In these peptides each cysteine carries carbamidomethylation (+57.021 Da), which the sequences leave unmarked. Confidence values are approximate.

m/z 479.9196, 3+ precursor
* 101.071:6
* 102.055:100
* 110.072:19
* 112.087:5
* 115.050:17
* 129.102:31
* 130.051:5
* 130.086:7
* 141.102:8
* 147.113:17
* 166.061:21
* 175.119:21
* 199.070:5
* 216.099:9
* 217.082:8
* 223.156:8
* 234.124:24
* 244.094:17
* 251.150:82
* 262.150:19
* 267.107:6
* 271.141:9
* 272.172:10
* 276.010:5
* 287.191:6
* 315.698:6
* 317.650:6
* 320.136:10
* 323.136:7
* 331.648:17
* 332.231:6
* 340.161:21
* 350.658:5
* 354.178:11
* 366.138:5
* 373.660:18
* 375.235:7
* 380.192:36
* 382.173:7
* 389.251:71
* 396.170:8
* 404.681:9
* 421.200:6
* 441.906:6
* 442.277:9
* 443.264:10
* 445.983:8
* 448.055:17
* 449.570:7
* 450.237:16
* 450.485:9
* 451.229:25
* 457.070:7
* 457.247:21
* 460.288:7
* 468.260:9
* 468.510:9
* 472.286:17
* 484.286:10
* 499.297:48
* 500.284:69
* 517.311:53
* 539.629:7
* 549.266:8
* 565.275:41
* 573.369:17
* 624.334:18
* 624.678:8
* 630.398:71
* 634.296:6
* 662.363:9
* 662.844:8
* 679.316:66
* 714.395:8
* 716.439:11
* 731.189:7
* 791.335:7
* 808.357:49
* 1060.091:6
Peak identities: 147.11 [y1]; 389.25 [y2]; 517.31 [y3]; 630.40 [y4]; 315.70 [y4++]; 251.15 [b2]; 380.19 [b3]; 451.23 [b4]; 565.28 [b5]; 679.32 [b6]; 340.16 [b6++]; 808.36 [b7]; 404.68 [b7++]; 129.10 [y1-H2O]; 130.09 [y1-NH3]; 499.30 [y3-H2O]; 500.28 [y3-NH3]; 331.65 [b6-NH3++]; 791.34 [b7-NH3]; 396.17 [b7-NH3++]; 223.16 [a2]; 216.10 [int NE-CO]; 244.09 [int NE]; 267.11 [int HE]; 484.29 [int LQK(+114.04)]; 101.07 [imm. Q]; 102.06 [imm. E]; 110.07 [imm. H]
Interpretation: LHEANNELQK(+114.04)K (firm)
PTMs: a diglycine remnant of ubiquitin on K10; Error: -0.2 ppm; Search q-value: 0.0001; Organism: Mus musculus; Observed mass: 1436.737 Da

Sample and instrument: The sample was prepared from Mus musculus. The study profiles protein ubiquitination in mouse macrophages polarized by different stimuli. Macrophages treated with PBS (control), LPS (pro-inflammatory) or IL-4 (alternative stimulation) were subjected to ubiquitin-remnant (K-ε-GG) peptide enrichment and label-free LC-MS/MS, one run per condition. The proteins underwent trypsin digestion. MS instrument: Q Exactive | fragmentation: HCD.